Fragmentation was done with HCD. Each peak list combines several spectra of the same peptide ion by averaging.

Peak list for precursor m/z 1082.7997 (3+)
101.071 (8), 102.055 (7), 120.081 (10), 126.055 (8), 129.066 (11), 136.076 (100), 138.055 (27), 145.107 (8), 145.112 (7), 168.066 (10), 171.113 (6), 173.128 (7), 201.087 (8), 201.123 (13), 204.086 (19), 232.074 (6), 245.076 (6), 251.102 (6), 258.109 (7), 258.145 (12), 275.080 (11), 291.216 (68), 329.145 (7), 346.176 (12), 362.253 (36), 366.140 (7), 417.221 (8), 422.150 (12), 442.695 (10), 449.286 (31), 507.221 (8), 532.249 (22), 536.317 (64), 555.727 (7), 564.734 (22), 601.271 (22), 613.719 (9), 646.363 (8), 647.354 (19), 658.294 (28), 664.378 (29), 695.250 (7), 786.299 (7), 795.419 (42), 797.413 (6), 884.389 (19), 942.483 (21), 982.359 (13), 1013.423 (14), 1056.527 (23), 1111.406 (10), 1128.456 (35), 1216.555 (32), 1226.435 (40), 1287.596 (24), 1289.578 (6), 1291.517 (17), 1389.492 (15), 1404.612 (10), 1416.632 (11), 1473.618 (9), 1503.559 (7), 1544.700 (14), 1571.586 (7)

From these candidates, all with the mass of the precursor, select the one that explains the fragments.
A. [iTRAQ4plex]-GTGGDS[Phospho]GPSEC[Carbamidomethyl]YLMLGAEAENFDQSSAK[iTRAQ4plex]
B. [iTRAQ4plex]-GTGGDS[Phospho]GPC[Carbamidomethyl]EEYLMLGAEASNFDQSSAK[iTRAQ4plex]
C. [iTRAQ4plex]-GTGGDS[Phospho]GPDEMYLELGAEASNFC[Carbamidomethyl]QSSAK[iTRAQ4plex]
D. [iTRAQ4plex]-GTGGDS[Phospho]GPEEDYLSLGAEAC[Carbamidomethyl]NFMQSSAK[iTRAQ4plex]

[iTRAQ4plex]-GTGGDS[Phospho]GPEEDYLSLGAEAC[Carbamidomethyl]NFMQSSAK[iTRAQ4plex], choice D.

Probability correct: 0.99
What each peak is: 136.076 [Y immonium], 291.216 [y1], 536.317 [y4], 795.419 [y6], 1226.435 [b11], 362.253 [y2], 1128.456 [b11-H3PO4], 1216.555 [y9], 449.286 [y3], 664.378 [y5], 658.294 [b7-H3PO4], 1287.596 [y10], 1056.527 [y8], 601.271 [b6-H3PO4], 532.249 [b5], 942.483 [y7], 647.354 [y5-NH3], 884.389 [b9-H3PO4], 1291.517 [b12-H3PO4], 1389.492 [b12], 1544.700 [y13], 1013.423 [b10-H3PO4], 982.359 [b9], 201.123 [internal-LS], 422.150 [internal-C[Carbamidomethyl]NF], 258.145 [internal-SLG], 1416.632 [y11], 129.066 [internal-GA], 275.080 [internal-C[Carbamidomethyl]N], 1111.406 [b10], 1404.612 [b13-H3PO4], 120.081 [F immonium], 646.363 [y5-H2O], 101.071 [Q immonium], 201.087 [internal-AE], 417.221 [b4], 258.109 [internal-GAE], 102.055 [E immonium], 1571.586 [b14-H2O], 145.112 [intact tag], 173.128 [internal-LS-CO], 329.145 [internal-GAEA], 245.076 [internal-ED], 232.074 [internal-AC[Carbamidomethyl]], 171.113 [internal-LG]